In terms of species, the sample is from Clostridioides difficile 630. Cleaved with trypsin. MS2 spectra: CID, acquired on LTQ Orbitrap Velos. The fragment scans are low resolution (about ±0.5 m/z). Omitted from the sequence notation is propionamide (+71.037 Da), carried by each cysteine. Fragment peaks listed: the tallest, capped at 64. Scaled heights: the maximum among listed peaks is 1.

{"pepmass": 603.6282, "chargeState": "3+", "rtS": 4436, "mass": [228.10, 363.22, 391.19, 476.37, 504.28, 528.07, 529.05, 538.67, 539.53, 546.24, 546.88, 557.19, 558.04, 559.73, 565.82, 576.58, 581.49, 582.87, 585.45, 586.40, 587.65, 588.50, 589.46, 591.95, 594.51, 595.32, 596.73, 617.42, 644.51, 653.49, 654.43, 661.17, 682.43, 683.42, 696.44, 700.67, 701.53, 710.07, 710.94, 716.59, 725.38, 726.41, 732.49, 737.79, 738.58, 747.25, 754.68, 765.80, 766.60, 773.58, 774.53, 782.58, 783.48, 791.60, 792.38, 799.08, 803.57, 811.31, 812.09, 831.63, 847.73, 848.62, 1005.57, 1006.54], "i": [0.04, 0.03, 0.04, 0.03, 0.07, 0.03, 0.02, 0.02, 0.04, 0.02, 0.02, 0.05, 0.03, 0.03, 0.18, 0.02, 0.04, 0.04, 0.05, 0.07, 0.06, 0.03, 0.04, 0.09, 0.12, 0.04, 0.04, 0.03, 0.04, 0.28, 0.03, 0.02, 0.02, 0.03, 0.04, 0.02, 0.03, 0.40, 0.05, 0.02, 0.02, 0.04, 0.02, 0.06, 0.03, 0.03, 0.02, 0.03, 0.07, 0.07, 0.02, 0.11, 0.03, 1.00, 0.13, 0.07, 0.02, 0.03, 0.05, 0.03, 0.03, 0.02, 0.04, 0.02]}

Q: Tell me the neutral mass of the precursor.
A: Result 1807.863 Da; calc: (m/z − 1.00728) × 3.

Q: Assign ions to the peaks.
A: 696.44 [y6], 811.31 [y7], 653.49 [y11^2], 710.07 [y12^2], 791.60 [y13^2], 565.82 [y14^3], 228.10 [b3], 391.19 [b4], 504.28 [b5], 617.42 [b6], 732.49 [b7], 782.58 [y13-18^2], 591.95 [b11-18^2]

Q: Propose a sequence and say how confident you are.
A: GGIYILDHEDSYELGK
Estimated probability: 99%

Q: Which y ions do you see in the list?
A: y6, y7, y11, y12, y13 and y14.

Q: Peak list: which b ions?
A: b3, b4, b5, b6 and b7.

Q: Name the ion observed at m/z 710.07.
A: m/z 710.07 is y12^2: the last 12 residues (ILDHEDSYELGK), charge 2+.

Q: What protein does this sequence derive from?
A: Phenylalanine--tRNA ligase beta subunit (pheT, Q189P6), residues 137 to 152.